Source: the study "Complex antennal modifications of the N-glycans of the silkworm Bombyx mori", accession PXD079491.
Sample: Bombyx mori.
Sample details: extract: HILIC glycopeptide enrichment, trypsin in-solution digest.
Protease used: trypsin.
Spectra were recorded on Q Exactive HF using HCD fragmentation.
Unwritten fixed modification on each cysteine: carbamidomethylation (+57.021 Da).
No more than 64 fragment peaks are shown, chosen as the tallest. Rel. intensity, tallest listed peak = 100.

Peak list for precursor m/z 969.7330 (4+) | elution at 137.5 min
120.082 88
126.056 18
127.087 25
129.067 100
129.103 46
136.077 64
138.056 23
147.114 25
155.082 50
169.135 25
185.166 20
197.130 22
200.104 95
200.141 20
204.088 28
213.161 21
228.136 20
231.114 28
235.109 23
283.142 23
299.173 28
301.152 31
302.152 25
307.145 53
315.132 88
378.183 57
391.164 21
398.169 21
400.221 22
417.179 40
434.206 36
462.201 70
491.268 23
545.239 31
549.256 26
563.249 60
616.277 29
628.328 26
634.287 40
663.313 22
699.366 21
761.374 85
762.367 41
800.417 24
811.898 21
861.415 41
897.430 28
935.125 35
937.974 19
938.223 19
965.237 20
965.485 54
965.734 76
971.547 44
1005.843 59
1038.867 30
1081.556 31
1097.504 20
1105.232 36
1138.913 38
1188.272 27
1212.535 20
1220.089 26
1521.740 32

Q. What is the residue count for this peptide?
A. Residue count: 36.

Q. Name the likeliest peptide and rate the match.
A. {"GAADFTAQVIVLNHPGQISNGYTPVLDCHTAHIACK": "99%"}

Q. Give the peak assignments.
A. immonium F 120.08, int. PG-28 127.09, b2 129.07, y1-18 129.10, immonium Y 136.08, y1 147.11, int. PG 155.08, int. PV-28 169.14, int. VI-28 185.17, int. PV 197.13, b3 200.10, int. QV-28 200.14, int. VI 213.16, int. QV 228.14, int. PGQ 283.14, int. AQV 299.17, int. TAQ 301.15, y2 307.15, b4 315.13, y3 378.18, int. TAQV 400.22, a5 434.21, b5 462.20, y4 491.27, b6-18 545.24, y9^2+ 549.26, b6 563.25, b7-18 616.28, y5 628.33, b7 634.29, y11^2+ 663.31, y6 699.37, y13^2+ 761.37, y20^3+ 762.37, y7 800.42, y14^2+ 811.90, b9 861.42, y24^3+ 897.43, y25^3+ 935.13, p-18^4+ 965.24, p-17^4+ 965.49, p-17^4+ iso1 965.73, y27^3+ 1005.84, y28^3+ 1038.87, y29^3+ 1081.56, y9 1097.50, y30^3+ 1105.23, y31^3+ 1138.91, y10 1212.54, y22^2+ 1220.09, y13 1521.74

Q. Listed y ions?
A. y1, y2, y3, y4, y5, y6, y7, y9, y10, y11, y13, y14, y20, y22, y24, y25, y27, y28, y29, y30 and y31.

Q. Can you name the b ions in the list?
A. b2, b3, b4, b5, b6, b7 and b9.

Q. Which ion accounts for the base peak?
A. mz=129.067; ion=b2; description=the first 2 residues (GA), charge 1+

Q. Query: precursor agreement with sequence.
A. The m/z should be 969.7294 in theory, so the error is +3.8 ppm.